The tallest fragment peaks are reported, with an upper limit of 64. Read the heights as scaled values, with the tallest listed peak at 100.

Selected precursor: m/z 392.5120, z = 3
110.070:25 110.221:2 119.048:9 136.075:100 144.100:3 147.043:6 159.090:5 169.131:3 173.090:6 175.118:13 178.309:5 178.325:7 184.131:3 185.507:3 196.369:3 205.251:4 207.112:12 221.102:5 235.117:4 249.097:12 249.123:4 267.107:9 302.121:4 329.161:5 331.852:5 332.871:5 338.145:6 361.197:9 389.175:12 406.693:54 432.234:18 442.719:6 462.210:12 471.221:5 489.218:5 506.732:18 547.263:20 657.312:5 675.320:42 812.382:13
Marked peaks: {"imm(Y)": 136.075, "y(6)++": 406.693, "y(5)+": 675.320, "imm(H)": 110.070, "y(4)+": 547.263, "y(8)++": 506.732, "y(3)+": 432.234, "y(1)+": 175.118, "y(6)+": 812.382, "internal EH-H2O": 249.097, "y(7)-H2O++": 462.210, "a(2)+": 207.112, "internal EH": 267.107, "y(2)+": 361.197, "internal AEH": 338.145, "y(5)-H2O+": 657.312, "y(5)-H2O++": 329.161, "imm(W)": 159.090}
Possible peptides:
1) YAEHQDAWR (secure)
Modified residues: none; Monoisotopic mass: 1174.5156 Da; Intensity explained: 77%; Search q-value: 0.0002; Order not fixed by the main ion series: A2-E3

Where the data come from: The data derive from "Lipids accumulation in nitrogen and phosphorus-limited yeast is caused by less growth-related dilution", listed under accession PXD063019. Species in the dataset: Yarrowia lipolytica and Rhodotorula toruloides. Recorded for this sample: strain: IFO0880; material: cells; method: label-free data-dependent acquisition, Orbitrap Fusion Lumos. The digestion used trypsin. The method of fragmentation was HCD.